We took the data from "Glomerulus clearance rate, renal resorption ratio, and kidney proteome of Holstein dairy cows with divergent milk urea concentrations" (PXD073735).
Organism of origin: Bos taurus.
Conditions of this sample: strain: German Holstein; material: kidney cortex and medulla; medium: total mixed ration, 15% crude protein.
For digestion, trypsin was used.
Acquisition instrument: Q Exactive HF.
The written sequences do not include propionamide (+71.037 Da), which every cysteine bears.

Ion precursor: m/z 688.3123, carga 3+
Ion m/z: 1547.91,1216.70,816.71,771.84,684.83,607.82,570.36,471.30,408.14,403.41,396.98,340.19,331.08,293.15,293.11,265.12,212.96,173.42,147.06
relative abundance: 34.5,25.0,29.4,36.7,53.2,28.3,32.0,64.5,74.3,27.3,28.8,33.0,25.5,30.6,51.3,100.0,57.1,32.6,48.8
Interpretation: YEDICPSTHNM(+15.99)DVPNIK (0.90)
PTMs: oxidation on M11
Theoretical neutral mass: 2061.9136 Da
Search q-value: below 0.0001
Ions assigned:
265.12	a_2
293.11	b_2
408.14	b_3
471.30	y_4
570.36	y_5
684.83	y_12(2+)
771.84	y_13(2+)